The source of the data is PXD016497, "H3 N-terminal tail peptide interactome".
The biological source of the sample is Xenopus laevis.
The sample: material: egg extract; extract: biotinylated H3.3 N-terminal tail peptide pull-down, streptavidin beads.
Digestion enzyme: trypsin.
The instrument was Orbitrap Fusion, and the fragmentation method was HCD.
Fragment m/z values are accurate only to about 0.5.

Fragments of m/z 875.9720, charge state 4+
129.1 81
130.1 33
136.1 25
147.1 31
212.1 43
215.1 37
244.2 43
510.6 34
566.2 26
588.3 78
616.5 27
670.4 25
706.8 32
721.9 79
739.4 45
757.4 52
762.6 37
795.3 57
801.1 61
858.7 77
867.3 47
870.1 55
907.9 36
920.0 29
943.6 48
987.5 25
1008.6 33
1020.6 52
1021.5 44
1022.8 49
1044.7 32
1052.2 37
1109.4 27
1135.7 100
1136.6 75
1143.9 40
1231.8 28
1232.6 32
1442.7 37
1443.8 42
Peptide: KKPTPIQLNPNPEGTAVN(+0.98)GTPTAETNLEALQKK (very likely)
Calculated mass: 3499.8522 Da; Error: +1.9 ppm; Share of listed intensity explained: 46%; Cleavages seen: 9 of 32; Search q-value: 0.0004; Measured neutral mass: 3499.859 Da; Residues whose order the peaks leave open: K1-N9, P10-N11, P12-E13, G14-A16, G19-T20, P21-E24, T25-K32
Ions assigned:
y1 147.1
y9 1044.7
y13 1442.7
y13^2 721.9
y15^2 801.1
y16^2 858.7
y17^2 907.9
y20^2 1022.8
y22^2 1135.7
y22^3 757.4
b9 1020.6
b11 1231.8
b11^2 616.5
y1-18 or b2^2 129.1
y8 or y18^2 943.6
y13 13C 1443.8